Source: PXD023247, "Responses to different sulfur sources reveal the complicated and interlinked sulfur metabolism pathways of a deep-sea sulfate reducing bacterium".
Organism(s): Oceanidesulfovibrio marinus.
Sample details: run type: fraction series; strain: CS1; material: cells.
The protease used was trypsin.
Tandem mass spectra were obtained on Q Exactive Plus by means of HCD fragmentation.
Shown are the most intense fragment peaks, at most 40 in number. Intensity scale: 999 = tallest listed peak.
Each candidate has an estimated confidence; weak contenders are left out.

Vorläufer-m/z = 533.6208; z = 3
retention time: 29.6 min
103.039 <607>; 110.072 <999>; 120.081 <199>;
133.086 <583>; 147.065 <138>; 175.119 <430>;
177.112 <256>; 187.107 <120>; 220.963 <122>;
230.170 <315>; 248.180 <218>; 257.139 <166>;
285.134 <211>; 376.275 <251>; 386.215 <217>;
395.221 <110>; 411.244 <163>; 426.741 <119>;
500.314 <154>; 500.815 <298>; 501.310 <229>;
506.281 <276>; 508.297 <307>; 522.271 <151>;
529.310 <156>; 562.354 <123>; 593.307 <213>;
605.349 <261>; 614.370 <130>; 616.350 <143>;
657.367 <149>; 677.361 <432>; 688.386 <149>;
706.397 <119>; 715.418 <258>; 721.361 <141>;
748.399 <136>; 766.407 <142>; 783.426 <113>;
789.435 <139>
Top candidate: (tmt)-EFVTTAQASM(ox)LR
Match confidence: almost certain
Other contenders: none
Explained intensity: 29%
Cleavages seen: 7 of 11
Stretches of unproven order: E1-F2, T5-A6, S9-L11
Peaks accounted for: [(120.081, "imm. F"), (175.119, "y1"), (230.170, "cleaved tag"), (506.281, "b2"), (522.271, "y4"), (529.310, "y5-CH4SO"), (593.307, "y5"), (605.349, "b3"), (657.367, "y6-CH4SO"), (688.386, "b4-H2O"), (706.397, "b4"), (721.361, "y6"), (789.435, "b5-H2O")]